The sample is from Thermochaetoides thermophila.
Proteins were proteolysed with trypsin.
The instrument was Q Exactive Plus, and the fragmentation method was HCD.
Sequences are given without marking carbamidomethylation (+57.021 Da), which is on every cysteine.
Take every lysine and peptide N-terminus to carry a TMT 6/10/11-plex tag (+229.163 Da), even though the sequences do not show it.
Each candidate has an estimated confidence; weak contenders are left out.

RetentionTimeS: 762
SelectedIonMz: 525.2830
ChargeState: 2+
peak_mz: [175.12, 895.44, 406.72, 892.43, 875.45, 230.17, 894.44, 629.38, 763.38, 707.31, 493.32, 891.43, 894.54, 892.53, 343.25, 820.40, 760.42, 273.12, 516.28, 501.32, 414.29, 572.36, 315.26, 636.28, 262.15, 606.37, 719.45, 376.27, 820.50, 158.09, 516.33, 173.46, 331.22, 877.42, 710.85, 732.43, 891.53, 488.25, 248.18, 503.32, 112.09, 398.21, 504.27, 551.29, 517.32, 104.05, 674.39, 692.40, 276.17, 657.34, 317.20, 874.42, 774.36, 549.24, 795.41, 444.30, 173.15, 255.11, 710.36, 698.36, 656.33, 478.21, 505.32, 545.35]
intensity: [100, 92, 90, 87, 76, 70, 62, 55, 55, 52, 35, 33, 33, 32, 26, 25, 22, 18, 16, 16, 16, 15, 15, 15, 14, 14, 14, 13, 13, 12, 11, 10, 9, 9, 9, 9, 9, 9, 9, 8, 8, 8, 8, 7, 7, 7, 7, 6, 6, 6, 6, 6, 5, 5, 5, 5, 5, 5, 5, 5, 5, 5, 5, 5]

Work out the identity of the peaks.
y1 +R 175.12, y4 +GMD 478.21, y5 +A 549.24, y6 +S 636.28, y7 +A 707.31, b1 +L 343.25, b2 +A 414.29, b3 +S 501.32, b4 +A 572.36, b5 +G 629.38, b6 +M 760.42, b7 +D 875.45, y1-17 158.09, y2-17 273.12, a1 315.26, a6 732.43, p-18^2+ 516.28, M immonium 104.05, R-17 immonium 112.09, whole tag 230.17

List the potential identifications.
LASAGMDR 99%

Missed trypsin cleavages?
None were missed.